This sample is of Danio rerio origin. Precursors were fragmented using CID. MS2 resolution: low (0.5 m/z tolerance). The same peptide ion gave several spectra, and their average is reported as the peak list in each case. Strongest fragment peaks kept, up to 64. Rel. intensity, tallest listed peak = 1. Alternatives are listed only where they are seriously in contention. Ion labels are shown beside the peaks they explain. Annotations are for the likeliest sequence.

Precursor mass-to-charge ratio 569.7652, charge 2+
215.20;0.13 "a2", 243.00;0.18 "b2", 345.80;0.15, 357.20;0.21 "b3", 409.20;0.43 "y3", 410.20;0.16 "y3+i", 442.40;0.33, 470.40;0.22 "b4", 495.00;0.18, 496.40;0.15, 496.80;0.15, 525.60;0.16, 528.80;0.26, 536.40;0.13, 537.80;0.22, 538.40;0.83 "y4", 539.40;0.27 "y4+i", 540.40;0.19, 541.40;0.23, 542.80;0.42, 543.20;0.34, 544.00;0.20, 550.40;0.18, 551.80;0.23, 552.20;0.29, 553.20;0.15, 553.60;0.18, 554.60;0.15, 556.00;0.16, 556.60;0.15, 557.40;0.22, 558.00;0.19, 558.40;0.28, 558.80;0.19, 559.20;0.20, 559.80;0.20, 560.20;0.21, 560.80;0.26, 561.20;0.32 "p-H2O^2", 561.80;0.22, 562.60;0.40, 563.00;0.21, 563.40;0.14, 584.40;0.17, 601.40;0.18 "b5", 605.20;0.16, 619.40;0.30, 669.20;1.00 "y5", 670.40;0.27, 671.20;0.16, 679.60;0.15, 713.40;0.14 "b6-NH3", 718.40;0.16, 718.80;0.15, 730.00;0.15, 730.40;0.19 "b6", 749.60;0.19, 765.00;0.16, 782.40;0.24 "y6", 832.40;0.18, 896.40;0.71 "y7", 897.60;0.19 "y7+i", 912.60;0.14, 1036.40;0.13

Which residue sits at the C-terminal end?
R = arginine.

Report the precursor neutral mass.
1137.516 Da, the result of (m/z minus 1.00728) times 2.

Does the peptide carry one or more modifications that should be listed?
Affirmative: oxidation on M8.

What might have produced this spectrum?
LENLMESM[Oxidation]R (99%)

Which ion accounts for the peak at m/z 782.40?
Ion: y6. m/z: 782.40. Corresponds to the last 6 residues (LMESMR), charge 1+.